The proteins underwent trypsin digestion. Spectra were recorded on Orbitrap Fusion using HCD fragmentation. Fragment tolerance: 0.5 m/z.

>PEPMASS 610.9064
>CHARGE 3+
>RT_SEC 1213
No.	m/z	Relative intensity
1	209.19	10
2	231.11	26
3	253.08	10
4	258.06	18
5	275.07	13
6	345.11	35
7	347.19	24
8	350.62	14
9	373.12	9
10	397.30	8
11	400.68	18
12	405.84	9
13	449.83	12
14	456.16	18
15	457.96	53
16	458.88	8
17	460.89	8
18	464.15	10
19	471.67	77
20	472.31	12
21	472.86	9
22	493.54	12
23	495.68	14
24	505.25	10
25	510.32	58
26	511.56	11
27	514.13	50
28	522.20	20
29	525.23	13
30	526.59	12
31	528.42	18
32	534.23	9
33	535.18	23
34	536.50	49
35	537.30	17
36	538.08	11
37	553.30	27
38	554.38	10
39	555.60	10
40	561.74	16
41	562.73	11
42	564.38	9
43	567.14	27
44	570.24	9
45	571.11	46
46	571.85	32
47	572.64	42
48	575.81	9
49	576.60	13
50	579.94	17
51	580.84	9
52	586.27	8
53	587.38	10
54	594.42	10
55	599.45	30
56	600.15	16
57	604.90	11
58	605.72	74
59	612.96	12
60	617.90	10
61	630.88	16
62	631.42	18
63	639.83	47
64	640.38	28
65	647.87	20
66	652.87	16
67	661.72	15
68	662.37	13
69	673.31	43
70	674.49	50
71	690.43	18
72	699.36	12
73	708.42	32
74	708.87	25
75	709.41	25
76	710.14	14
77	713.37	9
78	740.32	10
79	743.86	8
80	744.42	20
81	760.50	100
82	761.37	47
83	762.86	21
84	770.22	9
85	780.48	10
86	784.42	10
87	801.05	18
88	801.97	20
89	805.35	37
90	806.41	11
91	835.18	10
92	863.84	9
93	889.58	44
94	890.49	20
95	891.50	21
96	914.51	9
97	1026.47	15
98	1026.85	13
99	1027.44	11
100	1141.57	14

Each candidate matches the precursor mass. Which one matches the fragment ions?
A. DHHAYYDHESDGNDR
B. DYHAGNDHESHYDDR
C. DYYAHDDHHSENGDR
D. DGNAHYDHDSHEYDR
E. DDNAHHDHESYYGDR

E.

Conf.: very high, 99%
Labelled peaks:
347.19,y3 +GDR
510.32,y4 +Y
673.31,y5 +Y
760.50,y6 +S
889.58,y7 +E
1026.47,y8 +H
514.13,y8²⁺
1141.57,y9 +D
639.83,y10²⁺ +H
708.42,y11²⁺ +H
743.86,y12²⁺ +A
801.05,y13²⁺ +N
572.64,y14³⁺ +D
231.11,b2 +DD
345.11,b3 +N
553.30,b5 +AH
805.35,b7 +HD
471.67,b8²⁺ +H
536.50,b9²⁺ +E
579.94,b10²⁺ +S
662.37,a6
571.11,y9²⁺ or b10-H2O²⁺
554.38,b5+i
761.37,y6+i
806.41,b7+i
890.49,y7+i